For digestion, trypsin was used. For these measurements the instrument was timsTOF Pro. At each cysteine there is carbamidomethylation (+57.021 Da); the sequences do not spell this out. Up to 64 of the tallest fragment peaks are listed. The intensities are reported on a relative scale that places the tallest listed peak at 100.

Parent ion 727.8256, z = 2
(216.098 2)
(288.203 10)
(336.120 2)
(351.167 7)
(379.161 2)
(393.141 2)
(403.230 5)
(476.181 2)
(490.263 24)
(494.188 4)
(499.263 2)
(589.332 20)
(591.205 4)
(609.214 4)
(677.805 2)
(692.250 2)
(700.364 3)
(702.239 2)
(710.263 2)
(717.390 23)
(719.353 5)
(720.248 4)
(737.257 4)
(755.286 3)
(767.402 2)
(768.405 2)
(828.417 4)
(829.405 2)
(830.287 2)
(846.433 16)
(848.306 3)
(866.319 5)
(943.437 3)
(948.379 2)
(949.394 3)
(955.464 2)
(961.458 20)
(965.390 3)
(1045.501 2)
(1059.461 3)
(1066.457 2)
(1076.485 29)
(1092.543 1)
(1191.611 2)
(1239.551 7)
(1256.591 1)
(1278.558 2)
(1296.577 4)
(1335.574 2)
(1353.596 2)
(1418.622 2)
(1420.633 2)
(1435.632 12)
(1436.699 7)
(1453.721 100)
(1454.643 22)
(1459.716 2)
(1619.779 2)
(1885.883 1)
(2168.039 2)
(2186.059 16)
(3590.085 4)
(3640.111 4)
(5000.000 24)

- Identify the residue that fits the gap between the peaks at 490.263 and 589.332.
  Gap: 99.069 | Match: valine (V) | Residue mass: 99.068

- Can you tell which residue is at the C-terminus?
  R, arginine.

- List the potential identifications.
  TGGYDDEQVSDIR
Match probability: 0.99

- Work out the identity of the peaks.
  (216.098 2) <b3>
(288.203 10) <y2>
(336.120 2) <int(GYD)>
(351.167 7) <a4>
(379.161 2) <b4>
(393.141 2) <int(GGYD)>
(403.230 5) <y3>
(476.181 2) <b5-H2O>
(490.263 24) <y4>
(494.188 4) <b5>
(499.263 2) <n/a>
(589.332 20) <y5>
(591.205 4) <b6-H2O>
(609.214 4) <b6>
(677.805 2) <n/a>
(692.250 2) <n/a>
(700.364 3) <y6-NH3>
(702.239 2) <n/a>
(710.263 2) <n/a>
(717.390 23) <y6>
(719.353 5) <n/a>
(720.248 4) <b7-H2O>
(737.257 4) <n/a>
(755.286 3) <n/a>
(767.402 2) <n/a>
(768.405 2) <n/a>
(828.417 4) <y7-H2O>
(829.405 2) <y7-NH3>
(830.287 2) <n/a>
(846.433 16) <y7>
(848.306 3) <b8-H2O>
(866.319 5) <b8>
(943.437 3) <n/a>
(948.379 2) <n/a>
(949.394 3) <n/a>
(955.464 2) <n/a>
(961.458 20) <y8>
(965.390 3) <b9>
(1045.501 2) <n/a>
(1059.461 3) <y9-NH3>
(1066.457 2) <n/a>
(1076.485 29) <y9>
(1092.543 1) <n/a>
(1191.611 2) <n/a>
(1239.551 7) <y10>
(1256.591 1) <n/a>
(1278.558 2) <y11-H2O>
(1296.577 4) <y11>
(1335.574 2) <y12-H2O>
(1353.596 2) <y12>
(1418.622 2) <n/a>
(1420.633 2) <n/a>
(1435.632 12) <n/a>
(1436.699 7) <n/a>
(1453.721 100) <n/a>
(1454.643 22) <p>
(1459.716 2) <n/a>
(1619.779 2) <n/a>
(1885.883 1) <n/a>
(2168.039 2) <n/a>
(2186.059 16) <n/a>
(3590.085 4) <n/a>
(3640.111 4) <n/a>
(5000.000 24) <n/a>